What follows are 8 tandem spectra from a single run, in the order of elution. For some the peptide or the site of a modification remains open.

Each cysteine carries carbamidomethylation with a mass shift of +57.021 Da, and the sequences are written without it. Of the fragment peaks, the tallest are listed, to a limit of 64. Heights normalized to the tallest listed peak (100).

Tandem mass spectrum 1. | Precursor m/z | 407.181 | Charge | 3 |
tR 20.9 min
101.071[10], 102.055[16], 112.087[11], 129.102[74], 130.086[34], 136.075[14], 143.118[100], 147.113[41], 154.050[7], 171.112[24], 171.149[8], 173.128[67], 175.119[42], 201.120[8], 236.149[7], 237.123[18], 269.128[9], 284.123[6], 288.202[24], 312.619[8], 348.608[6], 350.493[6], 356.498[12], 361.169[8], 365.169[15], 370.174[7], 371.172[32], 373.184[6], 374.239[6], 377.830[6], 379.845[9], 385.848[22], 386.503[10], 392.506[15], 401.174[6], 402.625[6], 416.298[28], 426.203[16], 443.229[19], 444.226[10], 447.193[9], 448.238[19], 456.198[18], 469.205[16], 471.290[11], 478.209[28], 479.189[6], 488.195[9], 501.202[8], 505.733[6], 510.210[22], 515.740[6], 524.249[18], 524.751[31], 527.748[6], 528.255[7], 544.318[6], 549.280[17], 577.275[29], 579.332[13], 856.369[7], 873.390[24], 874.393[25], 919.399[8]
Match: TVTDM[Oxidation]SDKLR and a calcium ion in place of two protons (+37.947 Da), position not fixed by the fragments 35%
Peak identities: 175.12 = y1; 288.20 = y2; 416.30 = y3; 510.21 = y8^2; 201.12 = b2; 478.21 = y8-CH4SO^2; 501.20 = y8-H2O^2; 173.13 = a2; 385.85 = precursor-CH4SO^3; 401.17 = precursor-H2O^3; 112.09 = immonium R-NH3

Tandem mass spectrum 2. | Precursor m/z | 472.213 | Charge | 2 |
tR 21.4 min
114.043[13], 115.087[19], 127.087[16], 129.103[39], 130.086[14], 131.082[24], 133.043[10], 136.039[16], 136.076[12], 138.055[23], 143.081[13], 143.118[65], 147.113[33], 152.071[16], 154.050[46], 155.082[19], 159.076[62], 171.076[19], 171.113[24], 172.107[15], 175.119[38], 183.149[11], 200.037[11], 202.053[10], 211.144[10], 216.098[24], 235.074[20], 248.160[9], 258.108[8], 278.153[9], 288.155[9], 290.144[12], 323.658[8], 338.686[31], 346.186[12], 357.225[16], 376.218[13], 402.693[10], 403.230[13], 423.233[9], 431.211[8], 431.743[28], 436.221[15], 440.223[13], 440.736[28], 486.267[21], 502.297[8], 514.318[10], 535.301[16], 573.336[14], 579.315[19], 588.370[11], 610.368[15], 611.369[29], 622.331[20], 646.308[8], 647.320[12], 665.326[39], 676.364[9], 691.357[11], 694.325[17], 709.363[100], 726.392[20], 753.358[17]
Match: no peptide assigned

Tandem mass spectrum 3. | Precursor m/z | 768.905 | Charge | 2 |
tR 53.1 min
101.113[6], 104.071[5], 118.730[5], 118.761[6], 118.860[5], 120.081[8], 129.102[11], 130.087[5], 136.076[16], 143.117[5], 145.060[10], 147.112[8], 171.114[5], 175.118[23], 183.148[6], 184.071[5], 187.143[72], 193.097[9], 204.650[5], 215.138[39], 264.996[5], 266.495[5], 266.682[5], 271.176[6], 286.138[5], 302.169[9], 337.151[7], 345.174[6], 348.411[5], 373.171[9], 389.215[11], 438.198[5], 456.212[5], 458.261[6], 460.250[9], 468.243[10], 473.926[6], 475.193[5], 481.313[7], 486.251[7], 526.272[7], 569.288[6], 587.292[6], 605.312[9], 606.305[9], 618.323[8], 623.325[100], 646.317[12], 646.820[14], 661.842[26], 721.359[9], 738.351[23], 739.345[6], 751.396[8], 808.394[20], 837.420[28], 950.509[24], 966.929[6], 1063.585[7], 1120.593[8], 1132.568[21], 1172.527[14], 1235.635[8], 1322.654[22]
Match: TLSN[Deamidated]GLLVDPHNQK 99%
Peak identities: 147.11 = y1; 389.22 = y3; 526.27 = y4; 623.33 = y5; 738.35 = y6; 837.42 = y7; 950.51 = y8; 1063.59 = y9; 1120.59 = y10; 1235.64 = y11; 618.32 = y11^2; 1322.65 = y12; 661.84 = y12^2; 215.14 = b2; 302.17 = b3; 587.29 = b6; 129.10 = y1-H2O; 130.09 = y1-NH3; 606.31 = y5-NH3; 456.21 = b5-H2O; 569.29 = b6-H2O; 187.14 = a2; 143.12 = int GL-CO; 171.11 = int GL; 286.14 = int N[Deamidated]GL; 373.17 = int LSN[Deamidated]G

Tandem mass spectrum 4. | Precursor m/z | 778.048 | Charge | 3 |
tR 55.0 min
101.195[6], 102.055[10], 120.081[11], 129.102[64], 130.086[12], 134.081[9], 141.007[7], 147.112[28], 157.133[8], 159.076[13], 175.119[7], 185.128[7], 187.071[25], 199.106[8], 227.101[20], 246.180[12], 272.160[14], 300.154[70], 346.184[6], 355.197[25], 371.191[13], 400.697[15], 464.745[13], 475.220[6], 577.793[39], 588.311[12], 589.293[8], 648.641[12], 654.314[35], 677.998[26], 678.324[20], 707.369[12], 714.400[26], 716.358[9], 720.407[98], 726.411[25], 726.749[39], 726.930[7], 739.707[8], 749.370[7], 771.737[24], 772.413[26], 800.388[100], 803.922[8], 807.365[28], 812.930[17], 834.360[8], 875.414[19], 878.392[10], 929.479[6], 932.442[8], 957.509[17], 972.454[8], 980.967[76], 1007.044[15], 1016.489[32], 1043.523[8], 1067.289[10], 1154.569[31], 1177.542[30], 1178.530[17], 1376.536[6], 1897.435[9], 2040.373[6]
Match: DAIAPNHDTLEPEKPDLENGR as its M+1 isotope 99%
Peak identities: 175.12 = y1; 346.18 = y3; 475.22 = y4; 588.31 = y5; 800.39 = y7; 400.70 = y7^2; 464.75 = y8^2; 1154.57 = y10; 577.79 = y10^2; 749.37 = y13^2; 875.41 = y15^2; 932.44 = y16^2; 980.97 = y17^2; 1016.49 = y18^2; 678.00 = y18^3; 187.07 = b2; 300.15 = b3; 371.19 = b4; 834.36 = b8; 1177.54 = b11; 972.45 = y17-NH3^2; 159.08 = a2; 272.16 = a3; 157.13 = int AI-CO; 185.13 = int AI; 199.11 = int EP-CO; 227.10 = int EP; 355.20 = int PEK; 102.06 = immonium E

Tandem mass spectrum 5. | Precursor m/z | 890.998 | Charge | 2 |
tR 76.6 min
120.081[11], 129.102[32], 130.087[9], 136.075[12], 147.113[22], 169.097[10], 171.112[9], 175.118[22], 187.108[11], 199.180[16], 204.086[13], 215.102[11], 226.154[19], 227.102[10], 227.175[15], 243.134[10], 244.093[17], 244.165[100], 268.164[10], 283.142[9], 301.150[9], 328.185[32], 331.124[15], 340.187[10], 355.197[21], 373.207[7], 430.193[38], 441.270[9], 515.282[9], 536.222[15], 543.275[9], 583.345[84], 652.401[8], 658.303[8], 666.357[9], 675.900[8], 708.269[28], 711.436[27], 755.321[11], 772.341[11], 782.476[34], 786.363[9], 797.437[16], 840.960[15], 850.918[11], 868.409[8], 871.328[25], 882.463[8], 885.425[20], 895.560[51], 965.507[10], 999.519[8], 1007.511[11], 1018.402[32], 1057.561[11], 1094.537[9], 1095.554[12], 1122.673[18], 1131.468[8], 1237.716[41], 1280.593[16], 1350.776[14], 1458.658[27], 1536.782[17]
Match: VSNEIDNILAKPIEPK as its M+1 isotope 99%
Peak identities: 147.11 = y1; 244.17 = y2; 373.21 = y3; 583.35 = y5; 711.44 = y6; 782.48 = y7; 895.56 = y8; 1122.67 = y10; 1237.72 = y11; 675.90 = y12^2; 797.44 = y14^2; 840.96 = y15^2; 187.11 = b2; 301.15 = b3; 430.19 = b4; 543.28 = b5; 658.30 = b6; 772.34 = b7; 885.43 = b8; 129.10 = y1-H2O; 130.09 = y1-NH3; 226.15 = y2-H2O; 355.20 = y3-H2O; 169.10 = b2-H2O; 283.14 = b3-H2O; 755.32 = b7-NH3; 868.41 = b8-NH3; 515.28 = a5; 199.18 = int IL-CO; 227.10 = int EP; 227.18 = int IL; 243.13 = int EI; 244.09 = int NE; 331.12 = int SNE; 340.19 = int PIE

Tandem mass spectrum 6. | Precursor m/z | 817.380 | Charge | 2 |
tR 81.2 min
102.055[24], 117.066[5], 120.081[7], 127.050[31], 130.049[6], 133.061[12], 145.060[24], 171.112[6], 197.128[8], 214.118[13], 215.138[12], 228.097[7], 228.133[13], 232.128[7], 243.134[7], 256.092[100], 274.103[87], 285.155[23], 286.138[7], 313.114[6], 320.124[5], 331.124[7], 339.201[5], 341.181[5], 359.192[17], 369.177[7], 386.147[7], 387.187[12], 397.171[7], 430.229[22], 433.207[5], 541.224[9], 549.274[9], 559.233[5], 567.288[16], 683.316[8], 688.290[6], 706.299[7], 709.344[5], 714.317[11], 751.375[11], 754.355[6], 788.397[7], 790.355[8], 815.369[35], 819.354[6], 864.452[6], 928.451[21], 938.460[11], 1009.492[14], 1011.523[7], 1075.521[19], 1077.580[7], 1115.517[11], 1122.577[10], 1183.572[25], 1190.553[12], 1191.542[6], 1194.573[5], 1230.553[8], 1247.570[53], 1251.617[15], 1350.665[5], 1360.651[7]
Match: GSEIGDFLTM[Oxidation]HPTVN 99%
Peak identities: 133.06 = y1; 232.13 = y2; 430.23 = y4; 567.29 = y5; 714.32 = y6; 815.37 = y7; 928.45 = y8; 1075.52 = y9; 1190.55 = y10; 1247.57 = y11; 1360.65 = y12; 145.06 = b2; 274.10 = b3; 387.19 = b4; 559.23 = b6; 706.30 = b7; 214.12 = y2-H2O; 549.27 = y5-H2O; 751.38 = y7-CH4SO; 864.45 = y8-CH4SO; 1011.52 = y9-CH4SO; 1183.57 = y11-CH4SO; 1230.55 = y11-NH3; 127.05 = b2-H2O; 256.09 = b3-H2O; 369.18 = b4-H2O; 541.22 = b6-H2O; 688.29 = b7-H2O; 117.07 = a2; 359.19 = a4; 171.11 = int IG; 197.13 = int LT-H2O; 215.14 = int LT; 243.13 = int EI; 286.14 = int IGD; 320.12 = int GDF; 386.15 = int TM[Oxidation]H; 433.21 = int IGDF; 102.06 = immonium E; 120.08 = immonium F

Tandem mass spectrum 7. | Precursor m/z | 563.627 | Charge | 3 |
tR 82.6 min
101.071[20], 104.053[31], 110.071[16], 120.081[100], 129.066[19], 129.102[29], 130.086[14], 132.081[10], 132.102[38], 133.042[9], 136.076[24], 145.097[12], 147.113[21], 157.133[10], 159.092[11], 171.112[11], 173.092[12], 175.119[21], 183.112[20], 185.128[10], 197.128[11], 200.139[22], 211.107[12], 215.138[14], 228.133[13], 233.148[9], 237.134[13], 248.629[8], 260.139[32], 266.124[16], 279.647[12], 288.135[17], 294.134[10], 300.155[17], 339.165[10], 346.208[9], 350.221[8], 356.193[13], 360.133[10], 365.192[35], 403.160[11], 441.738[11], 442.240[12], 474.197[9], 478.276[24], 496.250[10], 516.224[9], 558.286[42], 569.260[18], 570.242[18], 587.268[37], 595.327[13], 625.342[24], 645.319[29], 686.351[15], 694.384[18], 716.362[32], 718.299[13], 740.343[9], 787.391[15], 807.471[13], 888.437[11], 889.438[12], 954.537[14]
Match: TWDAIVLTAASPDQAK as its M+2 isotope 90%
Peak identities: 147.11 = y1; 346.21 = y3; 558.29 = y5; 279.65 = y5^2; 645.32 = y6; 716.36 = y7; 787.39 = y8; 888.44 = y9; 288.14 = b2; 403.16 = b3; 474.20 = b4; 686.35 = b6; 129.10 = y1-H2O; 130.09 = y1-NH3; 200.14 = y2-H2O; 260.14 = a2; 300.16 = int DAI; 101.07 = immonium Q; 159.09 = immonium W; 889.44 = y9+i

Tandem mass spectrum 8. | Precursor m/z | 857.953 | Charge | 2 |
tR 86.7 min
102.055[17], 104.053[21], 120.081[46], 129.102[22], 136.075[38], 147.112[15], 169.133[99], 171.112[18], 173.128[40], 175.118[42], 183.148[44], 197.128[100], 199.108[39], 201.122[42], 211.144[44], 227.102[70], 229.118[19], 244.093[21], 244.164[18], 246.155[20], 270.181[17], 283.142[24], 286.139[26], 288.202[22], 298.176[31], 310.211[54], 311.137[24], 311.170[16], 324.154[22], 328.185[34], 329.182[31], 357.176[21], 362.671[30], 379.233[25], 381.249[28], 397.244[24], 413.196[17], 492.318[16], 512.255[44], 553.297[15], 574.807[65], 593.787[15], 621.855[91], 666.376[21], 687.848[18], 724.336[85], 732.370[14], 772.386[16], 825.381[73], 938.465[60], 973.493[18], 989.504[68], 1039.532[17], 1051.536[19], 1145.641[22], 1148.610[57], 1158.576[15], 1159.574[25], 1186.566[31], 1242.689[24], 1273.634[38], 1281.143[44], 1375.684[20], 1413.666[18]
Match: LDVLGGSVDAGEIAELR as its M+1 isotope 85%
Peak identities: 175.12 = y1; 288.20 = y2; 973.49 = y9; 1273.63 = y13; 229.12 = b2; 328.19 = b3; 201.12 = a2; 102.06 = immonium E

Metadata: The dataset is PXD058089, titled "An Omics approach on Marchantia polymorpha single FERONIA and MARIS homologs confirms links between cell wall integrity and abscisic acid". Sample: Marchantia polymorpha. Sample details: run type: fraction series; material: thallus with rhizoids; pooled conditions: Tak-1, Tak-2, Mpfer-1, Mpmri-1; extract: strong cation exchange fractionation; fraction: SCX fraction 6. Cleaved with trypsin. Instrument: Q Exactive Plus (fragmentation by HCD).